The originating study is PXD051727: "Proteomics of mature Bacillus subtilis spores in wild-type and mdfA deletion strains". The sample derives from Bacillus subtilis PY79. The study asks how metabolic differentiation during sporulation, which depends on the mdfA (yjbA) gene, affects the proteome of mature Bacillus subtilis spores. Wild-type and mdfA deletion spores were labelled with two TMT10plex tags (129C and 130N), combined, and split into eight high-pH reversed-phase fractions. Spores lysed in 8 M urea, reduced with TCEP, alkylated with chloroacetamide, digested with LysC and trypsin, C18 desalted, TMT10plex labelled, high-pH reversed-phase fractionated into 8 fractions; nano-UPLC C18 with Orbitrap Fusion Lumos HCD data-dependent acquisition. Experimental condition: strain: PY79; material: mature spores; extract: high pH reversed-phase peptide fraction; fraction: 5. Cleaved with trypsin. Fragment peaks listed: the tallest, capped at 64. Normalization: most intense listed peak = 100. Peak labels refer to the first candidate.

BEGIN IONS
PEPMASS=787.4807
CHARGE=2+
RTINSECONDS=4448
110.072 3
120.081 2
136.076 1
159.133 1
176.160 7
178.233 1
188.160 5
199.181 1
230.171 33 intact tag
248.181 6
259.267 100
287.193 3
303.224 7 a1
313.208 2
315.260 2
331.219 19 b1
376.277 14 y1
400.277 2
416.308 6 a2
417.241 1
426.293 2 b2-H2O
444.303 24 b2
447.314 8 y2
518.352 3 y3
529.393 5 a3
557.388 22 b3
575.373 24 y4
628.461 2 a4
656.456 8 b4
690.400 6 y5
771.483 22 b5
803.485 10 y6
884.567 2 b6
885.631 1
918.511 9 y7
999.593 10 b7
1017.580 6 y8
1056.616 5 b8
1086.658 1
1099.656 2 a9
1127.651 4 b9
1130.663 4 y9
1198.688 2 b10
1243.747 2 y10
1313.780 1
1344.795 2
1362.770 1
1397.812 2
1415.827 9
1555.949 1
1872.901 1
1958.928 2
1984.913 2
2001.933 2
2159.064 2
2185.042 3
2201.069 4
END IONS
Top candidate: [TMT6plex]-TLLVDLDGAAK[TMT6plex]
P(correct): 0.99
Chemical formula: C65[13C]8H126N14[15N]2O21
Intensity explained: 60%
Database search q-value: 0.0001
Taxon: Bacillus subtilis
Observed mass: 1572.947 Da